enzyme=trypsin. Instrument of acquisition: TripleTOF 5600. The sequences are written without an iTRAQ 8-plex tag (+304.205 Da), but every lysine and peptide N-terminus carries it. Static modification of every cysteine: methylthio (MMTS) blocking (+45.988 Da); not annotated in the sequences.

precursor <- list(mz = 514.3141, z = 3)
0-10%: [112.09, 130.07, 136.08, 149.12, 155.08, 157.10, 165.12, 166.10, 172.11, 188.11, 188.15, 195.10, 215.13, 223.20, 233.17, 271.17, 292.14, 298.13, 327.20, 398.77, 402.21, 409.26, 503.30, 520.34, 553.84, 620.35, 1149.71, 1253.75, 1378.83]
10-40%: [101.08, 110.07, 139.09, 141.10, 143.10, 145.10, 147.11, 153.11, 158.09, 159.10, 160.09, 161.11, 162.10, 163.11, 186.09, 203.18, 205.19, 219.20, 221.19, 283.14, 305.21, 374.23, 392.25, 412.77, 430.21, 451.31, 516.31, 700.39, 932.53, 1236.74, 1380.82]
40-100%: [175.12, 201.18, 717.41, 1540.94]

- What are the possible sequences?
  SKPGQFIR
ID confidence: 90%

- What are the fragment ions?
  112.09 imm. R-NH3; 175.12 y(1); 271.17 y(2)-NH3; 392.25 b(1); 412.77 b(2)++; 553.84 b(5)++; 620.35 y(5); 717.41 y(6); 1149.71 y(7); 1236.74 b(6)-NH3; 1253.75 b(6); 1540.94 precursor

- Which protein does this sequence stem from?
  Na(+)/H(+) exchange regulatory cofactor NHE-RF1 (NHERF1, O14745), residues 173 to 180.

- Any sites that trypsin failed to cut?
  No site was missed.